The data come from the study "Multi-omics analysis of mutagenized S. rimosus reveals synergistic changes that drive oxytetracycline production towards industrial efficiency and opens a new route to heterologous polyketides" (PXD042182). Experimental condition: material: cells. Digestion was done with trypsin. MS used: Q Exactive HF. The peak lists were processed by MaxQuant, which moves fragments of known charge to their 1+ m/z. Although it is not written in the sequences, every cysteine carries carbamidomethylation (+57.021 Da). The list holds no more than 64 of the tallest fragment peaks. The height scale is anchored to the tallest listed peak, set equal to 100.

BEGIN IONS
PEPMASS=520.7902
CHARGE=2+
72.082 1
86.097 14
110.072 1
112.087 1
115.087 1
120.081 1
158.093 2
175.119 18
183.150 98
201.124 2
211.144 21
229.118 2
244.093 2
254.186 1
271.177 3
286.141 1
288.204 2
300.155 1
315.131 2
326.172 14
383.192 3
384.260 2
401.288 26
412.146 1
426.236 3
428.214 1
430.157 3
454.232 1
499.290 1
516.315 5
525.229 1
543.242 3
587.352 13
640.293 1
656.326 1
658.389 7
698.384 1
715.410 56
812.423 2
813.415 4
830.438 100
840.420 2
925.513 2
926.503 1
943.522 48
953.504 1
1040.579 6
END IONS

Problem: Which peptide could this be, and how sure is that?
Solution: PLDGAADLLR (confident)

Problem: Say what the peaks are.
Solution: imm L/I (86.097) | imm R-NH3 (112.087) | y1-NH3 (158.093) | y1 (175.119) | a2 (183.150) | internal LD-CO (201.124) | b2 (211.144) | internal LD (229.118) | internal DGA (244.093) | y2-NH3 (271.177) | internal LDG (286.141) | y2 (288.204) | internal ADL (300.155) | internal DGAA (315.131) | b3 (326.172) | b4 (383.192) | y3-NH3 (384.260) | y3 (401.288) | a5 (426.236) | b5 (454.232) | y4-NH3 (499.290) | y4 (516.315) | y5 (587.352) | b7 (640.293) | y6 (658.389) | y7-NH3 (698.384) | y7 (715.410) | y8-H2O (812.423) | y8-NH3 (813.415) | y8 (830.438) | y9-H2O (925.513) | y9-NH3 (926.503) | y9 (943.522) | precursor (1040.579)

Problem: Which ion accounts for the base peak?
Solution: m/z 830.438 is y8: the last 8 residues (DGAADLLR), charge 1+.